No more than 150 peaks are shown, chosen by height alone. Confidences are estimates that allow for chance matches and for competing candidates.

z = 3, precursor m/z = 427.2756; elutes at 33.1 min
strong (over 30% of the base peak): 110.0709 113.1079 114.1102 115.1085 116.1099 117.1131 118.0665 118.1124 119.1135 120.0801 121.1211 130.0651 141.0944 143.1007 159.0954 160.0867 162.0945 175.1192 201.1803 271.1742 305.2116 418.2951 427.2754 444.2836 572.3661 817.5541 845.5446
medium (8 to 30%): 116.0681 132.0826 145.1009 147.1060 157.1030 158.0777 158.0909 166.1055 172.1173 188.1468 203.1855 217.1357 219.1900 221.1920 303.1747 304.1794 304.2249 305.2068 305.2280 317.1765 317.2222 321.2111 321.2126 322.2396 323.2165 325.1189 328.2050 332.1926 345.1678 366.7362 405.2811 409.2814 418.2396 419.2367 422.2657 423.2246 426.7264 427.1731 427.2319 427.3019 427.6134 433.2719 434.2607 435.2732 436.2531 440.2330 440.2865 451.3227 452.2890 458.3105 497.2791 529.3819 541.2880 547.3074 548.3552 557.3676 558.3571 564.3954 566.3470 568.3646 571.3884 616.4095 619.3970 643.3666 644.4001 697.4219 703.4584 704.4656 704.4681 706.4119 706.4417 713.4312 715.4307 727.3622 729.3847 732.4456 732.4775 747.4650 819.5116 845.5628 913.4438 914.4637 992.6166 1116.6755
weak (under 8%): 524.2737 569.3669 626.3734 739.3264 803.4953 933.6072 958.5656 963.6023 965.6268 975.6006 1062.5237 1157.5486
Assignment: [+304.2054]-RLSAIFLR 99%
Calculated monoisotopic mass: 1278.8079 Da | Share of listed intensity explained: 37% | Cleavages seen: 7 of 7 | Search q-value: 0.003 | Protein's organism: Mus musculus | Precursor neutral mass: 1278.805 Da
Annotation: 113.1079 [tag reporter], 114.1102 [tag reporter], 115.1085 [tag reporter], 116.1099 [tag reporter], 117.1131 [tag reporter], 118.1124 [tag reporter], 119.1135 [tag reporter], 121.1211 [tag reporter], 158.0909 [y1-NH3], 175.1192 [y1], 271.1742 [y2-NH3], 305.2116 [whole tag], 366.7362 [b4²⁺], 418.2396 [y3-NH3], 427.2754 [precursor³⁺], 427.6134 [precursor³⁺ isotope], 435.2732 [y3], 548.3552 [y4], 557.3676 [b2-NH3], 619.3970 [y5], 644.4001 [b3-NH3], 704.4681 [a4], 706.4119 [y6], 715.4307 [b4-NH3], 732.4775 [b4], 817.5541 [a5], 819.5116 [y7], 845.5446 [b5], 975.6006 [b6-NH3], 992.6166 [b6]

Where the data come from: The sample was obtained from Mus musculus. Sample details: material: cultured fibroblast cells; time: 24 h treatment; medium: DMEM with 10% fetal bovine serum; mixed in run: normal NIH-3T3 and Ras-transformed NIH-3T3 cells treated with vehicle (DMSO), geldanamycin, PU-H71 or pochoxime A. Digestion protease: trypsin. Spectra from TripleTOF 5600.